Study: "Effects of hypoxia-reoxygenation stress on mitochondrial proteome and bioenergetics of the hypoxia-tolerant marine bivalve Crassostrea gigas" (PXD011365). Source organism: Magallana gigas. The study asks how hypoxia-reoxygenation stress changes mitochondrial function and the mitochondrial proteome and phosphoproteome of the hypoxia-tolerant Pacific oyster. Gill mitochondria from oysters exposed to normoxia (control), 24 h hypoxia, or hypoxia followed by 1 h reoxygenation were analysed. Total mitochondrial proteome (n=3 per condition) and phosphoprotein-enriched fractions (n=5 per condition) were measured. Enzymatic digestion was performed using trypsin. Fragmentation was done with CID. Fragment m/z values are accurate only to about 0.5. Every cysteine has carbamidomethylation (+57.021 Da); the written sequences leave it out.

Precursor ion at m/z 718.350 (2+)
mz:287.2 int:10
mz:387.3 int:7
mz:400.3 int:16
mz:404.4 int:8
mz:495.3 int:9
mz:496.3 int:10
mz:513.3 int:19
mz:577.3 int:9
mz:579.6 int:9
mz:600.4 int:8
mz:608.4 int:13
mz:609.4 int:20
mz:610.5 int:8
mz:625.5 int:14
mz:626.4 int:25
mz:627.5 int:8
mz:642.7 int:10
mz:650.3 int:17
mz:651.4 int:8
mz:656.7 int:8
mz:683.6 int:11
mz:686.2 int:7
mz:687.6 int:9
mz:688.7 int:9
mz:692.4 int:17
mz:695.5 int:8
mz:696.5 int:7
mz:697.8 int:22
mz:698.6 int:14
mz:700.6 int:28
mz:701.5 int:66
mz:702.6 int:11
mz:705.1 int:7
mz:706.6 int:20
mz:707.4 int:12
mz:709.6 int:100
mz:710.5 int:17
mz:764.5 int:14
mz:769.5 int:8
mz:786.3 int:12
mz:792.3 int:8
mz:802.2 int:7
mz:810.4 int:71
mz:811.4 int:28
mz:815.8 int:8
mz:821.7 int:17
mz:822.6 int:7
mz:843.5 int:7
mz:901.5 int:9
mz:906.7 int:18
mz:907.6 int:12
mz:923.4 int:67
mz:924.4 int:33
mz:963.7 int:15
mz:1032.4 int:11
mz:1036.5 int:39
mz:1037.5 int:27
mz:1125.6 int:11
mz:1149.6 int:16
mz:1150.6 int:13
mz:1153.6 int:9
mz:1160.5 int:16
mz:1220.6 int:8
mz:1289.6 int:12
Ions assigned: 404.4 y3+, 650.3 y5+, 810.4 y6+, 923.4 y7+, 1036.5 y8+, 1149.6 y9+, 1220.6 y10+, 287.2 b3+, 400.3 b4+, 513.3 b5+, 626.4 b6+, 901.5 b8+, 1032.4 b9+, 1160.5 b10+, 1289.6 b11+, 387.3 y3-NH3+, 792.3 y6-H2O+, 495.3 b5-H2O+, 496.3 b5-NH3+, 608.4 b6-H2O+, 609.4 b6-NH3+, 769.5 b7-NH3+, 709.6 p-H2O++, 610.5 b6-NH3+ 13C, 627.5 b6+ 13C, 651.4 y5+ 13C, 811.4 y6+ 13C, 924.4 y7+ 13C, 1037.5 y8+ 13C, 1150.6 y9+ 13C
Proposed sequence: NTALLLCDMQEK (0.99)
Modified residues: only the fixed ones | Calculated mass: 1434.6847 Da | Intensity explained: 58% | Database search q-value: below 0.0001 | Order not shown by the fragments: N1-T2